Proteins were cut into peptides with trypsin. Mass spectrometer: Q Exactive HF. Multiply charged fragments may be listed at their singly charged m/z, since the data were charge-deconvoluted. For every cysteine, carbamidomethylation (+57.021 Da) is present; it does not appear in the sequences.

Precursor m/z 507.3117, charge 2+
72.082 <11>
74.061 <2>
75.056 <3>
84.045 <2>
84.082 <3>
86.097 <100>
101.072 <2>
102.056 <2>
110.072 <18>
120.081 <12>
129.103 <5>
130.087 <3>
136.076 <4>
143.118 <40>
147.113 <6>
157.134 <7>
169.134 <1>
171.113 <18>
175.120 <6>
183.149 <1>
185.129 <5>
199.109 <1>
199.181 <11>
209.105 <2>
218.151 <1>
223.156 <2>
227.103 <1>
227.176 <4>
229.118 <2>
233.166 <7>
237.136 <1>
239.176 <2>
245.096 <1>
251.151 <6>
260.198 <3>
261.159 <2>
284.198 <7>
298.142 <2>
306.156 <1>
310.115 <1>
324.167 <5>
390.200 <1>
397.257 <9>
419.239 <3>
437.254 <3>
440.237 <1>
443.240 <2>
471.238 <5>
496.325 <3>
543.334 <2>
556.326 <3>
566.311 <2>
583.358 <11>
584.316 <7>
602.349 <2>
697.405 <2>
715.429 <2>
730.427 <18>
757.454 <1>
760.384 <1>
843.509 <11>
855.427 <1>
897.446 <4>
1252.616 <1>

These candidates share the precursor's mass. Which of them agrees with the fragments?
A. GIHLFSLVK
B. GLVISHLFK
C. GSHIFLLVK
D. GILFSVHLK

Answer: D

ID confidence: 99%
Matched peaks:
- Imm-V, 72.082
- Imm-K-NH3, 84.082
- Imm-L/I, 86.097
- Imm-H, 110.072
- Imm-F, 120.081
- y1-H2O, 129.103
- y1-NH3, 130.087
- a2, 143.118
- y1, 147.113
- b2, 171.113
- IL-CO internal, 199.181
- HL-CO internal, 223.156
- IL internal, 227.176
- LF-CO internal, 233.166
- VH internal, 237.136
- HL internal, 251.151
- y2, 260.198
- LF internal, 261.159
- b3, 284.198
- SVH-H2O internal, 306.156
- SVH internal, 324.167
- y3, 397.257
- SVHL internal, 437.254
- FSVH internal, 471.238
- y4, 496.325
- y5, 583.358
- y6, 730.427
- y7, 843.509